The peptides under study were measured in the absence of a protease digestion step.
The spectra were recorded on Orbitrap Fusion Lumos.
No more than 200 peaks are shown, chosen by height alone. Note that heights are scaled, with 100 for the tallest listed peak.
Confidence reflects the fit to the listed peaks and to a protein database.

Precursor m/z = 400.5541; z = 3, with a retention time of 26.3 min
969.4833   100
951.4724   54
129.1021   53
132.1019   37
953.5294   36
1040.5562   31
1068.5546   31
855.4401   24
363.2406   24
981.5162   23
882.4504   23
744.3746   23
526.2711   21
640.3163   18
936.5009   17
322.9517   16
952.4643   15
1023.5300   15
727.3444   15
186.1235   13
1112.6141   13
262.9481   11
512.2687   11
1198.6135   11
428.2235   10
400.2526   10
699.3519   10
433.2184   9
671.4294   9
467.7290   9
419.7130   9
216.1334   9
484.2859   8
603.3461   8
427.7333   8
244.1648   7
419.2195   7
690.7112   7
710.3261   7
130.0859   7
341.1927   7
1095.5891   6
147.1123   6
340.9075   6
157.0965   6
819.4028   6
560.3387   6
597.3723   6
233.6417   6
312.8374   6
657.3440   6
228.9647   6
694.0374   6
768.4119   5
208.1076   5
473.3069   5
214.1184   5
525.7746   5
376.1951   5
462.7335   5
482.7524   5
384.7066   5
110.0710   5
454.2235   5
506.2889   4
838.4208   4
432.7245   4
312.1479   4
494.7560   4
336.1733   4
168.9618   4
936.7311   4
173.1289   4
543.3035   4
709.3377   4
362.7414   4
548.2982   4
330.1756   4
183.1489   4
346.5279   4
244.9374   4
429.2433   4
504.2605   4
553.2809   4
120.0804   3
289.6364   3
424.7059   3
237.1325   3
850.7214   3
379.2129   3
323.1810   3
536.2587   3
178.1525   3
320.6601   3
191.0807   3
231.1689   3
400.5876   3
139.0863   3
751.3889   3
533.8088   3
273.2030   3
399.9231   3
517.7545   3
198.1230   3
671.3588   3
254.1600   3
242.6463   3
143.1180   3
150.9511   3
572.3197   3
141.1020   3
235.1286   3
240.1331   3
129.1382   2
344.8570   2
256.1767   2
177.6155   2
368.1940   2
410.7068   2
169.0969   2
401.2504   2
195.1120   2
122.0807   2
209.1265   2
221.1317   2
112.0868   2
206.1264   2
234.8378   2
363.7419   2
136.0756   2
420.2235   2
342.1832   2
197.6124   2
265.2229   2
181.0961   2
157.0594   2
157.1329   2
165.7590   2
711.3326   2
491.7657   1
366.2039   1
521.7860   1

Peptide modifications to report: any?
None to report.

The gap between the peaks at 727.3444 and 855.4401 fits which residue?
The gap amounts to 128.0957; the matching residue is lysine (K) at residue mass 128.0950.

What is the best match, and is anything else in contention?
SPRQGNSKNVL (0.99)

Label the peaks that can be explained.
132.1019,y1
231.1689,y2
473.3069,y4
560.3387,y5
366.2039,y7++
1112.6141,y10
341.1927,b3
235.1286,b4++
526.2711,b5
640.3163,b6
320.6601,b6++
727.3444,b7
855.4401,b8
428.2235,b8++
969.4833,b9
1068.5546,b10
1095.5891,y10-NH3
548.2982,y10-NH3++
323.1810,b3-H2O
312.1479,b6-NH3++
709.3377,b7-H2O
710.3261,b7-NH3
838.4208,b8-NH3
419.2195,b8-H2O++
419.7130,b8-NH3++
951.4724,b9-H2O
952.4643,b9-NH3
525.7746,b10-H2O++
157.0965,a2
699.3519,a7
1040.5562,a10
186.1235,int NV-CO
198.1230,int SK-H2O
214.1184,int NV
216.1334,int SK
254.1600,int PR
330.1756,int NSK
429.2433,int SKNV
553.2809,int PRQGN
112.0868,imm. R-NH3
711.3326,b7-NH3 isotope

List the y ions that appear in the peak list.
y1, y2, y4, y5, y7 and y10.

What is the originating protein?
Nuclear receptor subfamily 1 group D member 1 (NR1D1, P20393), residues 405 to 415.